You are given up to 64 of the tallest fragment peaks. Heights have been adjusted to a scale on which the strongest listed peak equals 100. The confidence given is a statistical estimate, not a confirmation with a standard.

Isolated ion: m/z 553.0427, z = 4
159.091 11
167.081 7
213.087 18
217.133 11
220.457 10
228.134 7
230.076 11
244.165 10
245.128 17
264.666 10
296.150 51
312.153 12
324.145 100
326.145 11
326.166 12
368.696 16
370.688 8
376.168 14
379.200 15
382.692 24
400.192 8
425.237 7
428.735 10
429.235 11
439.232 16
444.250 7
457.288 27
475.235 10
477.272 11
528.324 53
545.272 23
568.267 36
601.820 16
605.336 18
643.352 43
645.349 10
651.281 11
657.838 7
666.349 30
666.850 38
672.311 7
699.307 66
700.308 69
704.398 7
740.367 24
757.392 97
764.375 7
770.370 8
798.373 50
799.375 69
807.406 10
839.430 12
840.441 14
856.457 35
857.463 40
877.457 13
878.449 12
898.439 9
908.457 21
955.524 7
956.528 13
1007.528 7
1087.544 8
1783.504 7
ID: ENRNHLLPDIVTCVQSSRK
ID confidence: 99%
Calculated monoisotopic mass: 2208.1433 Da; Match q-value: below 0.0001; Protein: Cancer-related nucleoside-triphosphatase (NTPCR, Q9BSD7); Neutral mass: 2208.142 Da
Matched peaks:
159.091 11 none
167.081 7 none
213.087 18 none
217.133 11 none
220.457 10 none
228.134 7 none
230.076 11 none
244.165 10 none
245.128 17 none
264.666 10 none
296.150 51 none
312.153 12 none
324.145 100 none
326.145 11 b5++
326.166 12 none
368.696 16 none
370.688 8 none
376.168 14 none
379.200 15 none
382.692 24 b6++
400.192 8 b3
425.237 7 none
428.735 10 none
429.235 11 none
439.232 16 b7++
444.250 7 none
457.288 27 none
475.235 10 none
477.272 11 y4
528.324 53 none
545.272 23 b9++
568.267 36 none
601.820 16 b10++
605.336 18 y5
643.352 43 none
645.349 10 none
651.281 11 b5
657.838 7 y12-H2O++
666.349 30 none
666.850 38 y12++
672.311 7 none
699.307 66 none
700.308 69 none
704.398 7 y6
740.367 24 none
757.392 97 none
764.375 7 b6
770.370 8 none
798.373 50 none
799.375 69 none
807.406 10 y7
839.430 12 none
840.441 14 none
856.457 35 none
857.463 40 none
877.457 13 b7
878.449 12 none
898.439 9 none
908.457 21 y8
955.524 7 none
956.528 13 none
1007.528 7 y9
1087.544 8 none
1783.504 7 none
Further peaks fit a co-eluting peptide: HWPFMVVNDAGRPK (3+, m/z 551.95): y2 244.165, b2 324.145, y4 457.288, y5 528.324, b4 568.267, y6 643.352, b5 699.307, y7 757.392, b6 798.373, y8 856.457, y9 955.524

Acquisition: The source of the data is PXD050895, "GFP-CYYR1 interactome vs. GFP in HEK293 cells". The specimen is from Homo sapiens. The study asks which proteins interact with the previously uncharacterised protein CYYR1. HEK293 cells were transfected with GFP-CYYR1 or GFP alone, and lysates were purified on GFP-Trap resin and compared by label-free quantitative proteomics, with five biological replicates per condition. The sample: strain: HEK293; material: cell lysate; extract: GFP-Trap affinity pull-down. Protease used: trypsin. The instrument was Q Exactive HF-X, and the fragmentation method was HCD.